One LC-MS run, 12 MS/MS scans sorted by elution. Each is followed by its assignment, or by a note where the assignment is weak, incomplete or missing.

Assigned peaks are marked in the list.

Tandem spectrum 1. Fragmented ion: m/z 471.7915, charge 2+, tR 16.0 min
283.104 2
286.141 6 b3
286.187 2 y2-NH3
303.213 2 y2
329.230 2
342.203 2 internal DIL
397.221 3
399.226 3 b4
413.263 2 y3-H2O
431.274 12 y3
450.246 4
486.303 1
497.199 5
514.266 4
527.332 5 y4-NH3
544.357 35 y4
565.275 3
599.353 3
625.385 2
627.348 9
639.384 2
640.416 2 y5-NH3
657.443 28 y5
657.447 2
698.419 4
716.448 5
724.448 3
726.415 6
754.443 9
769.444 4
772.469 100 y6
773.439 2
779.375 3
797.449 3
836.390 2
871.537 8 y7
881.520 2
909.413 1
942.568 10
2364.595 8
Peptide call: AVDILQKR (95%)
Precursor mass error: +2.8 ppm
Share of listed intensity explained: 67%
Measured neutral mass: 941.568 Da

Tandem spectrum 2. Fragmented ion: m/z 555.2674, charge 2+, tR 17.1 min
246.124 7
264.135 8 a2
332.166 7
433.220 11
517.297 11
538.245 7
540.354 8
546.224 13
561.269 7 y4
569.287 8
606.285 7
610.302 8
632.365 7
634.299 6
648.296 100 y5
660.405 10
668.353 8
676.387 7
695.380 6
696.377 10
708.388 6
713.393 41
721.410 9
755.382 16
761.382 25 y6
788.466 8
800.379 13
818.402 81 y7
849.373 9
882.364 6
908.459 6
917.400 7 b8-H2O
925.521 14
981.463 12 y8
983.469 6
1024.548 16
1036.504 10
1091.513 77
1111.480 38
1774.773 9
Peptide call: QYGLSEQER (95%)
Precursor mass error: +4.8 ppm
Share of listed intensity explained: 36%
Measured neutral mass: 1108.520 Da

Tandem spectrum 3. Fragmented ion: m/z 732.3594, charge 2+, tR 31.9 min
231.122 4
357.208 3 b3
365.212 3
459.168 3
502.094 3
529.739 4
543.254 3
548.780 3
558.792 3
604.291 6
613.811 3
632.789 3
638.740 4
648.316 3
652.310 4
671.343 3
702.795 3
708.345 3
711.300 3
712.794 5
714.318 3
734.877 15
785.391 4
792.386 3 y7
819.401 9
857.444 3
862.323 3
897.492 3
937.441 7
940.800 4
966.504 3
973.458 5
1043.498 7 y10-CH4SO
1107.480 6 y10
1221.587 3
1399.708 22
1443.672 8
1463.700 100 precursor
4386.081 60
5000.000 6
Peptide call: DKLADEAADQIM[Oxidation]K (60%); else other (40%)
Measured neutral mass: 1462.704 Da

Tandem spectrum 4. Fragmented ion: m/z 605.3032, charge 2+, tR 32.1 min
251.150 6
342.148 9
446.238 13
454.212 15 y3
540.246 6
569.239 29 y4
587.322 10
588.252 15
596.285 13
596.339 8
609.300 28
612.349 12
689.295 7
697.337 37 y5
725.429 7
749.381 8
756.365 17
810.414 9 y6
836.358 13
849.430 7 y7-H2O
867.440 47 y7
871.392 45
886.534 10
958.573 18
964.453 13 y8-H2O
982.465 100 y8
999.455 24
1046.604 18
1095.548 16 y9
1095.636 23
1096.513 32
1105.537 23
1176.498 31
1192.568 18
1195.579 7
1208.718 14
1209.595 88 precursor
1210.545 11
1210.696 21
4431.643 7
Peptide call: NIDGIKDC[Carbamidomethyl]FK (99%)
Precursor mass error: +4.9 ppm
Share of listed intensity explained: 43%
Measured neutral mass: 1208.592 Da

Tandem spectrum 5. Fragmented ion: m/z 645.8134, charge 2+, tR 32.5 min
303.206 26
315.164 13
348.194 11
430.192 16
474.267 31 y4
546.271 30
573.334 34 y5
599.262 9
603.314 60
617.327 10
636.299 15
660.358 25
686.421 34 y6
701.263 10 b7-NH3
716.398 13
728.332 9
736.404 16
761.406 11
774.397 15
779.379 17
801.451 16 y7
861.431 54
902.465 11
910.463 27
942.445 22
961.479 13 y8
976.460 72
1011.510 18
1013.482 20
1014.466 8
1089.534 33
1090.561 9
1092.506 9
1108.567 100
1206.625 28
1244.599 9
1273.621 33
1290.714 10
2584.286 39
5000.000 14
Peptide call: SGANC[Carbamidomethyl]DLVLEGR (90%)
Precursor mass error: +6.8 ppm
Share of listed intensity explained: 14%
Measured neutral mass: 1289.612 Da

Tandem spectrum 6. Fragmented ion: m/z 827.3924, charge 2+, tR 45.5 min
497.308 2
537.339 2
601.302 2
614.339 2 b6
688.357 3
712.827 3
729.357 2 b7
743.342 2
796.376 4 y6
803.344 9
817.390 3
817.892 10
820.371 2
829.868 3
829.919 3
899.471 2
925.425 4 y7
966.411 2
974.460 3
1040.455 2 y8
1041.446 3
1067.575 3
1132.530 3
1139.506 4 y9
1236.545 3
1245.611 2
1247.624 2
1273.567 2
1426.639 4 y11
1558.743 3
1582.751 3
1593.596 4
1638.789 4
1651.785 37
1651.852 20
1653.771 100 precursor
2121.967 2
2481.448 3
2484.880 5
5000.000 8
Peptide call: GAVWTVDEGEFC[Carbamidomethyl]KR (90%)
Precursor mass error: +5.2 ppm
Share of listed intensity explained: 43%
Measured neutral mass: 1652.770 Da

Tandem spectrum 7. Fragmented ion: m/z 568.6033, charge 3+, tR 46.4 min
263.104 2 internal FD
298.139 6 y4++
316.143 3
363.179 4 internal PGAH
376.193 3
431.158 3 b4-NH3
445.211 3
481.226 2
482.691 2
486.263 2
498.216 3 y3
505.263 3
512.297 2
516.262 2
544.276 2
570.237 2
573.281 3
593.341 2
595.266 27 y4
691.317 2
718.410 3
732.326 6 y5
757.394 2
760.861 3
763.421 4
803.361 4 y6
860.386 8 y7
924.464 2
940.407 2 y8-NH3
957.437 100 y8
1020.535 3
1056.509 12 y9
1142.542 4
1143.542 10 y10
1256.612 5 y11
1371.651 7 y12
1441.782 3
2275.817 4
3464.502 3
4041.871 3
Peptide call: GQFDISVPGAHPC[Carbamidomethyl]YR (99%)
Precursor mass error: -0.3 ppm
Share of listed intensity explained: 75%
Measured neutral mass: 1702.788 Da

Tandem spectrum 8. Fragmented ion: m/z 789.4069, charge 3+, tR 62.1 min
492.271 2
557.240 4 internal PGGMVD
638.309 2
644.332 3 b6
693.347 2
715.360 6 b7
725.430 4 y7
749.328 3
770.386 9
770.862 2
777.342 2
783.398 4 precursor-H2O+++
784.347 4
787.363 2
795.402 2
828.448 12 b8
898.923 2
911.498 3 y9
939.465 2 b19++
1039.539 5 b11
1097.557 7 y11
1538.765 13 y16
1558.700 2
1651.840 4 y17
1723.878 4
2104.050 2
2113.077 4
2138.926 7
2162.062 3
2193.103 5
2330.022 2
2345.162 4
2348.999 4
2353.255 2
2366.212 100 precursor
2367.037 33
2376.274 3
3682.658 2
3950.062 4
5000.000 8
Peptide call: KDTGELALPGGMVDAGEHVSAAIK (90%)
Precursor mass error: +1.7 ppm
Share of listed intensity explained: 58%
Measured neutral mass: 2365.199 Da

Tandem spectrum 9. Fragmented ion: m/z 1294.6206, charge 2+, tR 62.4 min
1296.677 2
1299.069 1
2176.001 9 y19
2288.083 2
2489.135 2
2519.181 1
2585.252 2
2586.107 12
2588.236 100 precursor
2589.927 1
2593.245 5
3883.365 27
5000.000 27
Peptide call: LADLPPPPVSVNPDYVQC[Carbamidomethyl]PHC[Carbamidomethyl]GR (60%); else other (40%)
Measured neutral mass: 2587.227 Da

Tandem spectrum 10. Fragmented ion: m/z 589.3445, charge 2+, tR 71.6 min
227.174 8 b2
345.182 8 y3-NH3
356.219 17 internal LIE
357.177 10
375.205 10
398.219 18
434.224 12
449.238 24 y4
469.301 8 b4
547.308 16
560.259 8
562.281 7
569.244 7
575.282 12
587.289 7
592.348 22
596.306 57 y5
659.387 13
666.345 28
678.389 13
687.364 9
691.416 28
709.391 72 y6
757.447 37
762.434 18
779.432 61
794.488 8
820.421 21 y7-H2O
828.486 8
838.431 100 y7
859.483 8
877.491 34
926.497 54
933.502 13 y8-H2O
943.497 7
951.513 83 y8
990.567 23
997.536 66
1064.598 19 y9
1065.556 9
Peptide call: LLIEIFSNTK (98%)
Precursor mass error: -0.8 ppm
Share of listed intensity explained: 44%
Measured neutral mass: 1176.674 Da

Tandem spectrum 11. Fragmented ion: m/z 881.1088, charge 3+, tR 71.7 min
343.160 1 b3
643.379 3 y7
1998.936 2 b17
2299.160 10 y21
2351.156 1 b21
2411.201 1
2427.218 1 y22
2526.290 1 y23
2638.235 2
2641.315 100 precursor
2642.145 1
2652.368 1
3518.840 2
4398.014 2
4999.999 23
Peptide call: DVQPMKEQLAQSMFDHIPVGVGSK (50%); else DVQPM[Oxidation]KEQLAQAMFDHIPVGVGSK (10%); else other (40%)
More than one peptide fits the precursor and some of the fragments.
Measured neutral mass: 2640.305 Da

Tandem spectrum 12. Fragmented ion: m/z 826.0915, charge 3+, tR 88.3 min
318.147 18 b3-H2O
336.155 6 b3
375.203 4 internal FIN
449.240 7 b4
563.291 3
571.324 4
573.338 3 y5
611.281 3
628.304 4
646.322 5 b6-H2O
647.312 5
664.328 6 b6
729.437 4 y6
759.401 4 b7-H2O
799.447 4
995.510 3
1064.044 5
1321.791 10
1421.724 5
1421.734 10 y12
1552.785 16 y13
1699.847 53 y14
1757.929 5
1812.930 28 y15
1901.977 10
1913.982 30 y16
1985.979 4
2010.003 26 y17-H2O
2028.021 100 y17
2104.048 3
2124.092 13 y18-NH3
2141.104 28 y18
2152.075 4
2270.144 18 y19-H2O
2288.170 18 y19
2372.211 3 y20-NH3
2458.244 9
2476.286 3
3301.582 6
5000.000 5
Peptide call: STFINTLFMTELYADRPISTR (99%)
Precursor mass error: +2.4 ppm
Share of listed intensity explained: 81%
Measured neutral mass: 2475.253 Da

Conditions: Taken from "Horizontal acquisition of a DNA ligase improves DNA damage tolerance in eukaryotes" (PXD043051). Organism: Adineta vaga. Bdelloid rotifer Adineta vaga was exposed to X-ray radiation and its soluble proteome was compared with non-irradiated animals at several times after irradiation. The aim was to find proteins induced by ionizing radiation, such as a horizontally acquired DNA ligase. Sample details: material: whole animal soluble protein extract. Enzyme used for proteolysis: trypsin. Instrument for these spectra: timsTOF Pro.